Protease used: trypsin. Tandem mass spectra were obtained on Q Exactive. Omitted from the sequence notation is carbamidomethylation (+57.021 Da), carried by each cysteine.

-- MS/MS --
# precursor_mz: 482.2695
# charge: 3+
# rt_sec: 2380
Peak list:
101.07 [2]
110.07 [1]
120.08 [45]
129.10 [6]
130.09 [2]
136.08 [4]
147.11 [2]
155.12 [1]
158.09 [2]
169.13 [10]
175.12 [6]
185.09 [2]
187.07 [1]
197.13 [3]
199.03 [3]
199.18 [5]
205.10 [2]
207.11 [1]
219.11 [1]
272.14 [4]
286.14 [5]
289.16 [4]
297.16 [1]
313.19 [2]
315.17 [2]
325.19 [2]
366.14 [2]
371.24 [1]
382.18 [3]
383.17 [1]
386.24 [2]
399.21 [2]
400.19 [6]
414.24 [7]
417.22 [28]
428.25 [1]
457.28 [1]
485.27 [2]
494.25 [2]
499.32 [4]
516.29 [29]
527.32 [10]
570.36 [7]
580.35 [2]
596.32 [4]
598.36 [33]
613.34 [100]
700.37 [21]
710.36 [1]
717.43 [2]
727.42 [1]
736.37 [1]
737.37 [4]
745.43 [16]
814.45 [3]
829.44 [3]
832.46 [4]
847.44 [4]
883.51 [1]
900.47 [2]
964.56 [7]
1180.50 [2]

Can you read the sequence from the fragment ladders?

Precursor: m/z 482.2695; charge: 3+; neutral mass: 1443.787 Da.

Take water plus a proton (19.018) as the start and read the y series from the C-terminus:
y1 175.12: +156.10 = R
y2 289.16: +114.04 = N
y3 417.22: +128.06 = Q
y4 516.29: +99.07 = V
y5 613.34: +97.05 = P
y6 700.37: +87.03 = S
y7 847.44: +147.07 = F
From the last y ion to the whole peptide (MH+): 597.35 = unidentified residues

b series | from N-terminus | start H+ (1.007):
b 315.17: +314.16 = a gap, perhaps K + W
b 414.24: +99.07 = V
b 527.32: +113.08 = L/I
b 598.36: +71.04 = A
b 745.43: +147.07 = F
b 832.46: +87.03 = S

Putting the steps together: [314.16]VLAFSPVQNR. This is not a full sequence. Leu and Ile weigh the same, so both are written L.

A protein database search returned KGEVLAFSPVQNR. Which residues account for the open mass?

The gap of 314.16 is KGE, calculated 314.159.
Total: 1443.783 Da calculated, 1443.787 Da from the precursor.

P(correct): 99%
Matched peaks: 101.07: imm Q, 120.08: imm F, 158.09: y1-NH3+, 169.13: internal-PV-CO, 175.12: y1+, 185.09: internal-SP, 187.07: internal-GE, 197.13: internal-PV, 219.11: internal-AF, 272.14: y2-NH3+, 286.14: internal-GEV, 289.16: y2+, 297.16: b3-H2O+, 315.17: b3+, 325.19: internal-PVQ, 386.24: a4+, 399.21: y3-H2O+, 400.19: y3-NH3+, 414.24: b4+, 417.22: y3+, 499.32: a5+, 516.29: y4+, 527.32: b5+, 570.36: a6+, 580.35: b6-H2O+, 596.32: y5-NH3+, 598.36: b6+, 613.34: y5+, 700.37: y6+, 717.43: a7+, 727.42: b7-H2O+, 745.43: b7+, 814.45: b8-H2O+, 829.44: y7-H2O+, 832.46: b8+, 847.44: y7+, 900.47: y8-H2O+